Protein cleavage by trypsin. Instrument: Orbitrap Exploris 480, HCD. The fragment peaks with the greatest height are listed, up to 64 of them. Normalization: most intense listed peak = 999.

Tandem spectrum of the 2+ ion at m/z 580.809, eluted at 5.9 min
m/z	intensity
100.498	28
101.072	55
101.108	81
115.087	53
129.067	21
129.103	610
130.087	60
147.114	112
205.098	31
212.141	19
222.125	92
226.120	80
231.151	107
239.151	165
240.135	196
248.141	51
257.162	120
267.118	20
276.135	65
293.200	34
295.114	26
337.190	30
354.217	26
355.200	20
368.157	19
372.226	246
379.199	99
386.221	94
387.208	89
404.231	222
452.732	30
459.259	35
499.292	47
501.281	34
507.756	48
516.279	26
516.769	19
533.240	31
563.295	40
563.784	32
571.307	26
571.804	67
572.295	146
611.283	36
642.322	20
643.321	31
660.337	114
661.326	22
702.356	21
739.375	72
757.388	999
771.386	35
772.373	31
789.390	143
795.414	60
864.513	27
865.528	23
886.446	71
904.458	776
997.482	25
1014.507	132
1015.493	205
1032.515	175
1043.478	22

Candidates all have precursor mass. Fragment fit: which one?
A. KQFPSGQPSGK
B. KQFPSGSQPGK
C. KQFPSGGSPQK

C: KQFPSGGSPQK.

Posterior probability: 99%
Peak identities: y1 147.114, y3 372.226, y4 459.259, y5 516.279, y7 660.337, y8 757.388, y8^2+ 379.199, y9 904.458, y9^2+ 452.732, y10 1032.515, b2 257.162, b3 404.231, b4 501.281, b7 702.356, b8 789.390, b9 886.446, b10 1014.507, b10^2+ 507.756, y1-18 129.103, y1-17 130.087, y3-18 354.217, y3-17 355.200, y7-18 642.322, y8-18 739.375, y10-17 1015.493, b2-18 239.151, b2-17 240.135, b3-18 386.221, b3-17 387.208, b8-18 771.386, b8-17 772.373, b10-17 997.482, a1 101.108, p-18^2+ 571.804, p-17^2+ 572.295, int PQ 226.120, int QF-28 248.141, int QF 276.135, immonium Q 101.072